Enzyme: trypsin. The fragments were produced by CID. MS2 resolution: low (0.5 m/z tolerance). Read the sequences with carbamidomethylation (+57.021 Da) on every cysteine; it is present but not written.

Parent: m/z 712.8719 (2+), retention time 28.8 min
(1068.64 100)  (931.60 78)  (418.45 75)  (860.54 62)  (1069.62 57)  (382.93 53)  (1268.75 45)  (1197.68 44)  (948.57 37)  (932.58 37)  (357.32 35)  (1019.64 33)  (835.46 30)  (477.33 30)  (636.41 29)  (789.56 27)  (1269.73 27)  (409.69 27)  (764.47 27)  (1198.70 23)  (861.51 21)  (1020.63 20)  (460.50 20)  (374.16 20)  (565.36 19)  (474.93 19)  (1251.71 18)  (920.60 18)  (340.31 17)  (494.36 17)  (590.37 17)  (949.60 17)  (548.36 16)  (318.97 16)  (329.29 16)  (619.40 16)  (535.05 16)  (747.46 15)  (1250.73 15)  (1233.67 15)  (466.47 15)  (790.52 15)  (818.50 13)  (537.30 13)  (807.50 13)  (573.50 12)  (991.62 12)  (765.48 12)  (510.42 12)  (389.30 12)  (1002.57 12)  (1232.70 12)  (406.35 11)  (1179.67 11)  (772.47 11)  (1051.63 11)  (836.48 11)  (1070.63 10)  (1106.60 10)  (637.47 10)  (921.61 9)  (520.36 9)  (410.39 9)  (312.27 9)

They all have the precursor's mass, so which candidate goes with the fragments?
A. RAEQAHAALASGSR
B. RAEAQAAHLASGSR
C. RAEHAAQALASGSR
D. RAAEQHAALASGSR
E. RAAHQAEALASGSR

C, that is, RAEHAAQALASGSR. Totals of matched b and y ions: 19 for A, 17 for B, 26 for C, 16 for D and 18 for E.

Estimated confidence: 0.99
Peak identities: 1068.64 (y11) | 931.60 (y10) | 418.45 (b8++) | 860.54 (y9) | 1069.62 (y11 isotope) | 382.93 (b7++) | 1268.75 (y13) | 1197.68 (y12) | 948.57 (b9) | 932.58 (y10 isotope) | 357.32 (b3) | 1019.64 (b10) | 835.46 (b8) | 477.33 (y5 or b4-NH3) | 636.41 (b6) | 789.56 (y8) | 1269.73 (y13 isotope) | 764.47 (b7) | 1198.70 (y12 isotope) | 861.51 (y9 isotope) | 1020.63 (b10 isotope) | 565.36 (b5) | 1251.71 (y13-NH3) | 920.60 (a9) | 340.31 (b3-NH3) | 494.36 (b4) | 590.37 (y6) | 949.60 (b9 isotope) | 548.36 (b5-NH3) | 329.29 (a3) | 619.40 (b6-NH3) | 535.05 (y11++) | 747.46 (b7-NH3) | 1250.73 (b13) | 1233.67 (b13-NH3) | 790.52 (y8 isotope) | 818.50 (b8-NH3) | 537.30 (a5) | 807.50 (a8) | 991.62 (a10) | 765.48 (b7 isotope) | 389.30 (y4-NH3) | 1002.57 (b10-NH3) | 1232.70 (b13-H2O) | 406.35 (y4) | 1179.67 (y12-H2O) | 772.47 (y8-NH3) | 1051.63 (y11-NH3) | 836.48 (b8 isotope) | 1106.60 (b11) | 637.47 (b6 isotope)